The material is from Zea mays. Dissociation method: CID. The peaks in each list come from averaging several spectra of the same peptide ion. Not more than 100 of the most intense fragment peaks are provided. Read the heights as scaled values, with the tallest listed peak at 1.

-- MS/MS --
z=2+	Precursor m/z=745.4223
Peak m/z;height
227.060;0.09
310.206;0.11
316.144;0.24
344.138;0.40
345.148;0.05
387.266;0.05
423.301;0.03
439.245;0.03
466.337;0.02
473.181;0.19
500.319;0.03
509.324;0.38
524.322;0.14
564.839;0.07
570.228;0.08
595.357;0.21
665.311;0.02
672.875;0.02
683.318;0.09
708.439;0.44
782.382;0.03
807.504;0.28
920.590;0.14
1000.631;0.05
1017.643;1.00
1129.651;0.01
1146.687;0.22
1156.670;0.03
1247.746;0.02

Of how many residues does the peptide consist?
Residues: 13.

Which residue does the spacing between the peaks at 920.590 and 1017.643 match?
The gap amounts to 97.053; the matching residue is proline (P) at residue mass 97.053.

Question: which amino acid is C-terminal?
Arginine, i.e. R.

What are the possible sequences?
(ac)-SDVEPLVLAHVIR
Chance of being right: 99%
Close rivals: -

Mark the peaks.
- 387.266: y3
- 524.322: y4
- 595.357: y5
- 708.439: y6
- 807.504: y7
- 920.590: y8
- 1017.643: y9
- 509.324: y9(2+)
- 1146.687: y10
- 344.138: b3
- 473.181: b4
- 570.228: b5
- 683.318: b6
- 782.382: b7
- 1129.651: y10-NH3
- 564.839: y10-H2O(2+)
- 227.060: b2-H2O
- 665.311: b6-H2O
- 316.144: a3
- 310.206: PLV internal
- 439.245: VEPL internal